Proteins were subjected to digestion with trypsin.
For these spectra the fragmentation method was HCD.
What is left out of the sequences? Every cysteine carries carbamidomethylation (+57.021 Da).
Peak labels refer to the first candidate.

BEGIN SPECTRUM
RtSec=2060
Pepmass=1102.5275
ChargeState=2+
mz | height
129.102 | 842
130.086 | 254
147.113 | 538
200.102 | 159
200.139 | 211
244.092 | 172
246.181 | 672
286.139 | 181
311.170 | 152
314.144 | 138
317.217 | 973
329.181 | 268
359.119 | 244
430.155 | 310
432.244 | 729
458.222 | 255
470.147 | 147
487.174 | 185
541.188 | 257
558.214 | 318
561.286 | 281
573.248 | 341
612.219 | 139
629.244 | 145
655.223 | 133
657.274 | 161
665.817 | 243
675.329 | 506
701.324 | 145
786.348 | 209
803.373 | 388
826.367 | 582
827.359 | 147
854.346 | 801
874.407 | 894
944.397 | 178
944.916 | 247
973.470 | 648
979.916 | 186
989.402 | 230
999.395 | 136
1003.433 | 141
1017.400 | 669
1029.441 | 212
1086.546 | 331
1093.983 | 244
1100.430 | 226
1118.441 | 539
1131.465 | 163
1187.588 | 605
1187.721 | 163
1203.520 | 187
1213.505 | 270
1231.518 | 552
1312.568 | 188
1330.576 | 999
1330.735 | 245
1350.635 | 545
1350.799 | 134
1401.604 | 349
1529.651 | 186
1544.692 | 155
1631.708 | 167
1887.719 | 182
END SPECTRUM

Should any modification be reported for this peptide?
No.

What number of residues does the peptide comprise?
Peptide length = 20 residues.

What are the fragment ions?
mz,ion
147.113,y1 +K
246.181,y2 +V
317.217,y3 +A
432.244,y4 +D
561.286,y5 +E
675.329,y6 +N
200.139,b2 +AK
329.181,b3 +E
458.222,b4 +E
573.248,b5 +D
665.817,b12^2
129.102,y1-H2O
130.086,y1-NH3
311.170,b3-H2O
286.139,internal DAV
314.144,internal AQN
359.119,internal NED
430.155,internal NEDA
487.174,internal QNED

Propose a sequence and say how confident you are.
AKEEDSGHYTIVAQNEDAVK - very strong